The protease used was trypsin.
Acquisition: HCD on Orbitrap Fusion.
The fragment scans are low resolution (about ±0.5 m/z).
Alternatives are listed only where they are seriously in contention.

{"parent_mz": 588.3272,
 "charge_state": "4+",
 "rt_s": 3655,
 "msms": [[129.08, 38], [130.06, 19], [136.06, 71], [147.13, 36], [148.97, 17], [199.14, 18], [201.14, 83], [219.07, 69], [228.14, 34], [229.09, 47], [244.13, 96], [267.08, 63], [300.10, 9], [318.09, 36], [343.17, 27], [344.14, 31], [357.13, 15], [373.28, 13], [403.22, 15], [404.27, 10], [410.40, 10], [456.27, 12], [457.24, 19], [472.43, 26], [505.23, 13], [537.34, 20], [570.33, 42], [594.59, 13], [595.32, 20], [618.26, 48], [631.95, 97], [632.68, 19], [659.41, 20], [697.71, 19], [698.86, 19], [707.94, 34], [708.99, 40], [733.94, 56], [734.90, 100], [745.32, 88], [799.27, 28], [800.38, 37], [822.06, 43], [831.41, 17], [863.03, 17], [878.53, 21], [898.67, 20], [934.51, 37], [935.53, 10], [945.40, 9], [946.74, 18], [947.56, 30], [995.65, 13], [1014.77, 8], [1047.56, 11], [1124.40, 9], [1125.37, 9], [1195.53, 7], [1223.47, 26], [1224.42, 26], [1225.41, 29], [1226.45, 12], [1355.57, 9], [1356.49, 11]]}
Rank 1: MQTPHILIVEDELVTRNTLK (99%)
Modified residues: none | Molecular formula: C103H176N28O32S | Mass error: +3.0 ppm | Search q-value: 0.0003
Labelled peaks: y16^3+ = 631.95, y14^2+ = 822.06, y12^2+ = 708.99, y1-H2O = 129.08, b8 = 934.51, y1 = 147.13, b3-NH3 or y3-NH3 = 344.14, b3-H2O or y3-H2O = 343.17, y15^2+ = 878.53, b5 = 595.32, y11^2+ = 659.41, y9^2+ = 537.34, b18^3+ or y18^3+ = 697.71, y4-H2O = 457.24, y7 = 831.41, b17^2+ or y17^2+ = 995.65, b8 isotope = 935.53